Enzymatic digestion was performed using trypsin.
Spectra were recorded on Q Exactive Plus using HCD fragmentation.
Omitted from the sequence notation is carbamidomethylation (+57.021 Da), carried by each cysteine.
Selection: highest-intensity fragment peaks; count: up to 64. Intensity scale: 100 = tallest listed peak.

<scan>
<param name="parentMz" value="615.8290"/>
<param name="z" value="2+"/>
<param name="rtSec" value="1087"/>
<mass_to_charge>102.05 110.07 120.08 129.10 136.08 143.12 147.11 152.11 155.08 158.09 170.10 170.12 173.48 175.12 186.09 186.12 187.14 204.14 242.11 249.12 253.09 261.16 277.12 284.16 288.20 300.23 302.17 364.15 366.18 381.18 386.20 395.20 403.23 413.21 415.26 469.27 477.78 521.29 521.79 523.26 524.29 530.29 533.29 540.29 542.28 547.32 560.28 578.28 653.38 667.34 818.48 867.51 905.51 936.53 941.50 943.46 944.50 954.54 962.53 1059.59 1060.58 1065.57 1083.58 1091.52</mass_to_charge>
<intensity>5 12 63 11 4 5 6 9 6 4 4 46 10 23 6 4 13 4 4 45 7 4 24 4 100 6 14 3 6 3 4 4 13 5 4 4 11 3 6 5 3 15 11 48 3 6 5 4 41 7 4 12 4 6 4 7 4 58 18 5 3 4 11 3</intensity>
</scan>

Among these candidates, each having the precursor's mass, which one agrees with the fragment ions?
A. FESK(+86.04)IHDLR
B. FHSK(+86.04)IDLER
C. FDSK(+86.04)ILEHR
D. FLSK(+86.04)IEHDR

It is A, FESK(+86.04)IHDLR. The b and y ion matches total 13 for A, 2 for B, 2 for C and 4 for D.

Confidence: fairly high, 90%
Ions assigned: 175.12 is y1 +R, 288.20 is y2 +L, 403.23 is y3 +D, 540.29 is y4 +H, 653.38 is y5 +I, 867.51 is y6 +K(+86.04), 954.54 is y7 +S, 477.78 is y7²⁺, 1083.58 is y8 +E, 277.12 is b2 +FE, 364.15 is b3 +S, 578.28 is b4 +K(+86.04), 943.46 is b7 +IHD, 158.09 is y1-NH3, 386.20 is y3-NH3, 523.26 is y4-NH3, 936.53 is y7-H2O, 1065.57 is y8-H2O, 533.29 is y8-H2O²⁺, 560.28 is b4-H2O, 249.12 is a2, 253.09 is HD internal, 284.16 is SK(+86.04)-H2O internal, 302.17 is SK(+86.04) internal, 366.18 is IHD internal, 415.26 is SK(+86.04)I internal, 102.05 is immonium E, 110.07 is immonium H, 120.08 is immonium F